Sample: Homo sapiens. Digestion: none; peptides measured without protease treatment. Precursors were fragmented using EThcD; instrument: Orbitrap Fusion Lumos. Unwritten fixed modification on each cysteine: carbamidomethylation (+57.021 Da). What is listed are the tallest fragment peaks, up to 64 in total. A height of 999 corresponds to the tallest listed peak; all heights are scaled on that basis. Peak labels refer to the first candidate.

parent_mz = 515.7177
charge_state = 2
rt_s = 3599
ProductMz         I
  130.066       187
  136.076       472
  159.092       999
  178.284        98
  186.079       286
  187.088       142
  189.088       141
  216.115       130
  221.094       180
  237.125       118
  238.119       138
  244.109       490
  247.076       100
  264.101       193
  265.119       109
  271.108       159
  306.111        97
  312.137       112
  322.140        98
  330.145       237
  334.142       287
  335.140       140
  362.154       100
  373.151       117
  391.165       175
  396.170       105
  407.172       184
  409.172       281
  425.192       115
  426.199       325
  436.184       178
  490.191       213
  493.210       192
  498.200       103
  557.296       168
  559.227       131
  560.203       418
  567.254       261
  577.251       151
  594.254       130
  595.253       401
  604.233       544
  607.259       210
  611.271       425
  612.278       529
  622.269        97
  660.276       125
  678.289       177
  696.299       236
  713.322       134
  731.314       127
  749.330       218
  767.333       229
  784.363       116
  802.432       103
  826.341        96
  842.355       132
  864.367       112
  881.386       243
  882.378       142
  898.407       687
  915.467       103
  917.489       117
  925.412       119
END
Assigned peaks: immonium Y at 136.08, immonium W at 159.09, b2 at 189.09, internal GW-CO at 216.12, internal YG at 221.09, internal TY-CO at 237.13, internal GW at 244.11, y2-NH3 at 247.08, y2 at 264.10, internal TY at 265.12, internal TYG at 322.14, b3-H2O at 334.14, y3 at 335.14, b4-H2O at 391.17, internal YGW at 407.17, b4 at 409.17, c4-H at 425.19, c4 at 426.20, y4 at 436.18, a5 at 567.25, b5 at 595.25, z5+H at 607.26, c5-H at 611.27, c5 at 612.28, y5 at 622.27, b6-H2O at 678.29, b6 at 696.30, c6 at 713.32, b7-H2O at 749.33, b7 at 767.33, c7 at 784.36, z7 at 826.34, y7 at 842.36, b8-NH3 at 864.37, b8 at 881.39, c8 at 898.41
Ranking: {"STYGWTANM": "99%"}
Modified residues: none; Elemental formula: C45H63N11O15S; Share of listed intensity explained: 66%; Bond coverage: 6 of 8; Residues the ladder does not order: S1-T2, Y3-G4